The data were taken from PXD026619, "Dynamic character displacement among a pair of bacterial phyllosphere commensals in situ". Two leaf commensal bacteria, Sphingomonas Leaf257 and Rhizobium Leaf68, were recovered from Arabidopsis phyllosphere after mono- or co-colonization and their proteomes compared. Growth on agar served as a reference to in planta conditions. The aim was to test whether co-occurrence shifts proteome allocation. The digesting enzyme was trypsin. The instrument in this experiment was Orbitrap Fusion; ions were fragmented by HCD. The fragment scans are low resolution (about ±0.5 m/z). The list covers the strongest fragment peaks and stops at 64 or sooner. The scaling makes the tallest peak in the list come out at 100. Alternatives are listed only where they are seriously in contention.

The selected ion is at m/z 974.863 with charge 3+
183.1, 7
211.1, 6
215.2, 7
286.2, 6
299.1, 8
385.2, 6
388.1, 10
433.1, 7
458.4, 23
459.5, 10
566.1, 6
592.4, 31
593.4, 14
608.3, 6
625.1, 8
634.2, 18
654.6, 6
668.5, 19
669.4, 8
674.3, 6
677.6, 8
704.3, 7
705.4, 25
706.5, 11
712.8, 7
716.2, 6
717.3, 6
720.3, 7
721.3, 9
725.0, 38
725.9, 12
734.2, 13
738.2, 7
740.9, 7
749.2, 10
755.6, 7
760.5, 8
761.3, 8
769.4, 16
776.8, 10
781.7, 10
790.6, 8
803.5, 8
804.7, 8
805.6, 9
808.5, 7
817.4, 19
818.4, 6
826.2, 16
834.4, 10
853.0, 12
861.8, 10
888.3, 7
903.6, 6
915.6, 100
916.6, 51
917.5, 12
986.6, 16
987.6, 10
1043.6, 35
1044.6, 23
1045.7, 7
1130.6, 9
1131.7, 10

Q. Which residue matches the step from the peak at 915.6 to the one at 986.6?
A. Here the gap is 71.0, a match for alanine (A) with its residue mass of 71.0.

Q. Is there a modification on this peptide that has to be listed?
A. No modifications to list.

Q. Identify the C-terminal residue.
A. Arginine, symbol R.

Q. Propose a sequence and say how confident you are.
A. ILHSGVGGITESDVTLAAASGAPIIGFNVR
ID confidence: near certain

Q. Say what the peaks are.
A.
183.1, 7 unassigned
211.1, 6 unassigned
215.2, 7 unassigned
286.2, 6 unassigned
299.1, 8 unassigned
385.2, 6 unassigned
388.1, 10 unassigned
433.1, 7 unassigned
458.4, 23 y8^2
459.5, 10 unassigned
566.1, 6 unassigned
592.4, 31 y5
593.4, 14 y5 isotope
608.3, 6 unassigned
625.1, 8 unassigned
634.2, 18 b13^2
654.6, 6 unassigned
668.5, 19 unassigned
669.4, 8 unassigned
674.3, 6 unassigned
677.6, 8 unassigned
704.3, 7 unassigned
705.4, 25 y6
706.5, 11 y6 isotope
712.8, 7 unassigned
716.2, 6 unassigned
717.3, 6 unassigned
720.3, 7 unassigned
721.3, 9 b8
725.0, 38 b15-H2O^2
725.9, 12 unassigned
734.2, 13 b15^2
738.2, 7 unassigned
740.9, 7 unassigned
749.2, 10 unassigned
755.6, 7 unassigned
760.5, 8 unassigned
761.3, 8 unassigned
769.4, 16 unassigned
776.8, 10 unassigned
781.7, 10 b16-H2O^2
790.6, 8 b16^2
803.5, 8 unassigned
804.7, 8 unassigned
805.6, 9 unassigned
808.5, 7 unassigned
817.4, 19 unassigned
818.4, 6 unassigned
826.2, 16 b17^2
834.4, 10 b9
853.0, 12 unassigned
861.8, 10 b18^2
888.3, 7 unassigned
903.6, 6 unassigned
915.6, 100 y8
916.6, 51 y8 isotope
917.5, 12 unassigned
986.6, 16 y9
987.6, 10 y9 isotope
1043.6, 35 y10
1044.6, 23 y10 isotope
1045.7, 7 unassigned
1130.6, 9 y11
1131.7, 10 unassigned

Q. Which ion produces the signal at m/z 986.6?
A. The ion observed at m/z 986.6 is y9. It represents the last 9 residues (APIIGFNVR), charge 1+.

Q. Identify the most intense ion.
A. Peak at m/z 915.6, assigned y8: the last 8 residues (PIIGFNVR), charge 1+.

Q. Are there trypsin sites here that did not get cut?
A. Missed cleavages: none.